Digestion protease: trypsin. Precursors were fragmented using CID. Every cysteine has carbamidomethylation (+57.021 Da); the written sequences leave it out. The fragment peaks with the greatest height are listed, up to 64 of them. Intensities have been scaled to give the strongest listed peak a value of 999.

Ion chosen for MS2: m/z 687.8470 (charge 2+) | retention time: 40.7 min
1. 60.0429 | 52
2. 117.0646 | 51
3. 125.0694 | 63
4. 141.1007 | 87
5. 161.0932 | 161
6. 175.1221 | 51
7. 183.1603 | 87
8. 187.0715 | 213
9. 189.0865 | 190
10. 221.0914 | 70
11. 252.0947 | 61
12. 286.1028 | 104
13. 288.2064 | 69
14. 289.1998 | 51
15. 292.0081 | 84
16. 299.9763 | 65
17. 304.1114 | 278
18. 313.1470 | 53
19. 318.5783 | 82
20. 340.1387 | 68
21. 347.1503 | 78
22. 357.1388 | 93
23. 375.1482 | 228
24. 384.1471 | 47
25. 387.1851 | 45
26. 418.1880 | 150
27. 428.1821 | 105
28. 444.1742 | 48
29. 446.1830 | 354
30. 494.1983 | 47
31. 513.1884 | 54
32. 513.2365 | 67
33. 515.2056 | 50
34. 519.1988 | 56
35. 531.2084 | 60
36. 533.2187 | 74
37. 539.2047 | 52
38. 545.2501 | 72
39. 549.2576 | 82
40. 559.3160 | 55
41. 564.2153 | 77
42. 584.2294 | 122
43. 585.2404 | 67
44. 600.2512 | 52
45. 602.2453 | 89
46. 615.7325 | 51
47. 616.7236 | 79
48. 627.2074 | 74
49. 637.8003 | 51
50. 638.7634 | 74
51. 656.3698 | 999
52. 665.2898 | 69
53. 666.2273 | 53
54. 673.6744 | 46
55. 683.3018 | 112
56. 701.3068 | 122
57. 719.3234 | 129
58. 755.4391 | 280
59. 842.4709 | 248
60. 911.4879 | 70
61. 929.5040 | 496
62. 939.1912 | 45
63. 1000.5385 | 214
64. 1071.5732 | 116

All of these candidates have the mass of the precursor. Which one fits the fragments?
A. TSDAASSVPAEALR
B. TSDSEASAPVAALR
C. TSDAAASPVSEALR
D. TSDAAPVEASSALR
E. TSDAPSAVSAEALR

It's A: TSDAASSVPAEALR. Matched ions (b and y): 15 for A, 5 for B, 10 for C, 9 for D and 8 for E.

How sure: 99%
Peak labels: [(656.3698, "y6"), (929.5040, "y9"), (446.1830, "b5"), (755.4391, "y7"), (304.1114, "b3"), (842.4709, "y8"), (375.1482, "b4"), (1000.5385, "y10"), (187.0715, "DA internal"), (189.0865, "b2"), (161.0932, "a2"), (719.3234, "b8"), (701.3068, "b8-H2O"), (1071.5732, "y11"), (428.1821, "b5-H2O"), (286.1028, "b3-H2O"), (357.1388, "b4-H2O"), (602.2453, "b7-H2O"), (533.2187, "b6"), (911.4879, "y9-H2O"), (288.2064, "y2"), (559.3160, "y5"), (60.0429, "immonium S"), (175.1221, "y1"), (515.2056, "b6-H2O")]